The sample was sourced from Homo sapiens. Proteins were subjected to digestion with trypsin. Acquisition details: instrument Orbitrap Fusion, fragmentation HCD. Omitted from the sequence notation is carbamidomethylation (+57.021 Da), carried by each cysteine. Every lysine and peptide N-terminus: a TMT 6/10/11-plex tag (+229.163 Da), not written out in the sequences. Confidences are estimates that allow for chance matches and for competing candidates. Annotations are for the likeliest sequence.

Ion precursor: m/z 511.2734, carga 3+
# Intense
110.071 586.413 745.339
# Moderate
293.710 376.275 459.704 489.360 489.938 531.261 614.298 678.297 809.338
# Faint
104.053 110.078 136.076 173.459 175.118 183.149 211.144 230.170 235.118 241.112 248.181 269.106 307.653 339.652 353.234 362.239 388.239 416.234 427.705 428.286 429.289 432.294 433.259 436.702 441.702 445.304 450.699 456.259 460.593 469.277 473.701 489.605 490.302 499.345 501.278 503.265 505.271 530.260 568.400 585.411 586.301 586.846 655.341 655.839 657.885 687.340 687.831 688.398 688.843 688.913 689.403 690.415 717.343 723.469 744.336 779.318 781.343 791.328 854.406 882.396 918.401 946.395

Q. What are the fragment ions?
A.
y1 +K 376.275
y2 +L 489.360
y3 +P 586.413
y3^2+ 293.710
y4 +H 723.469
y4^2+ 362.239
y6^2+ +M(+15.99)M 501.278
b2 +GE 416.234
b3 +D 531.261
b4 +M(+15.99) 678.297
b5 +M 809.338
b6 +H 946.395
b6^2+ 473.701
y3-H2O 568.400
y6-CH4SO^2+ 469.277
b4-CH4SO 614.298
b5-CH4SO 745.339
b5-H2O 791.328
b6-CH4SO 882.396
a2 388.239
a3 503.265
a5 781.343
a6 918.401
prec-CH4SO^3+ 489.938
prec-H2O^3+ 505.271
internal PL-CO 183.149
internal PL 211.144
internal HP 235.118
internal MH-CO 241.112
internal MH 269.106
imm M 104.053
imm H 110.071
cleaved tag 230.170

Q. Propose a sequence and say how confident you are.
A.
* GEDM(+15.99)MHPLK, 99%

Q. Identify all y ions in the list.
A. y1, y2, y3, y4 and y6.

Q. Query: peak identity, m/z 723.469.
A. m/z 723.469 corresponds to y4, i.e. the last 4 residues (HPLK), charge 1+.